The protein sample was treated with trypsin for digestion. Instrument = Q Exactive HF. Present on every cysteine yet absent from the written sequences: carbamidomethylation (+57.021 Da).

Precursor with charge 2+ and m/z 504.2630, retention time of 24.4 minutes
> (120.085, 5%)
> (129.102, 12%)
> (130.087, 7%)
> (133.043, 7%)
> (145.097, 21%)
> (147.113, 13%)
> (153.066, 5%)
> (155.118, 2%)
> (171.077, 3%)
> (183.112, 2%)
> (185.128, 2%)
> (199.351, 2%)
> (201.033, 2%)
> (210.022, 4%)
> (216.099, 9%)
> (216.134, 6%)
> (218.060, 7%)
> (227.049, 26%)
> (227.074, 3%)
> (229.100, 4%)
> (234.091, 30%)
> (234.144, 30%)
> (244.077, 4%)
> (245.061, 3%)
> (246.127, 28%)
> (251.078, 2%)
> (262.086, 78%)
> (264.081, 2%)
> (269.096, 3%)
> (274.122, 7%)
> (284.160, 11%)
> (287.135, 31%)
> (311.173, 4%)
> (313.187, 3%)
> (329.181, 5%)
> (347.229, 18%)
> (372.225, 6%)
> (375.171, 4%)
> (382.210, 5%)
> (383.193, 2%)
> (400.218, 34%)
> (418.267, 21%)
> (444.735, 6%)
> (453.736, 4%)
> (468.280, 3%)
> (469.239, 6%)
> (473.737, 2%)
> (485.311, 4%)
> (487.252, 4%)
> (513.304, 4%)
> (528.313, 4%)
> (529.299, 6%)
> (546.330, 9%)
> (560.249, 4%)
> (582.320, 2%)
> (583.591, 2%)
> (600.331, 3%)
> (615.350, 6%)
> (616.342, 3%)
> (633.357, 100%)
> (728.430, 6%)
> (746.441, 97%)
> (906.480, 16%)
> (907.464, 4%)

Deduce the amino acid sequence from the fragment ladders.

The precursor ion at m/z 504.2630 carries charge 2+, so its neutral mass is 1006.511 Da.

For the y series, read from the C-terminus and start from water plus a proton (19.018):
y1 147.113: +128.095 = K
y2 234.144: +87.031 = S
y3 347.229: +113.085 = L/I
y4 418.267: +71.038 = A
y5 546.330: +128.063 = Q
y6 633.357: +87.027 = S
y7 746.441: +113.084 = L/I
y8 906.480: +160.039 = C(+57.02)
MH+ minus the last y ion: 101.04 = T

Reading the b ions from the N-terminus, with a proton (1.007) as the start:
b2 262.086: +261.079 = a gap consistent with C(+57.02) + T, or M(+15.99) + N
b3 375.171: +113.085 = L/I

The matched peptide reads TCISQALSK and has a calculated mass of 1006.512 Da. Telling L from I takes more than these masses.

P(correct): 99%
Fragment assignments: y1-H2O at 129.102; y1-NH3 at 130.087; immonium C(cam) at 133.043; y1 at 147.113; internal AL at 185.128; internal SQ at 216.099; y2-H2O at 216.134; a2 at 234.091; y2 at 234.144; b2-H2O at 244.077; internal CI-CO at 246.127; b2 at 262.086; internal CI at 274.122; internal SQA at 287.135; internal ISQ-H2O at 311.173; internal QAL at 313.187; internal ISQ at 329.181; y3 at 347.229; b3 at 375.171; internal ISQA at 400.218; y4 at 418.267; y8-H2O²⁺ at 444.735; y8²⁺ at 453.736; y5-H2O at 528.313; y5-NH3 at 529.299; y5 at 546.330; y6-H2O at 615.350; y6 at 633.357; y7-H2O at 728.430; y7 at 746.441; y8 at 906.480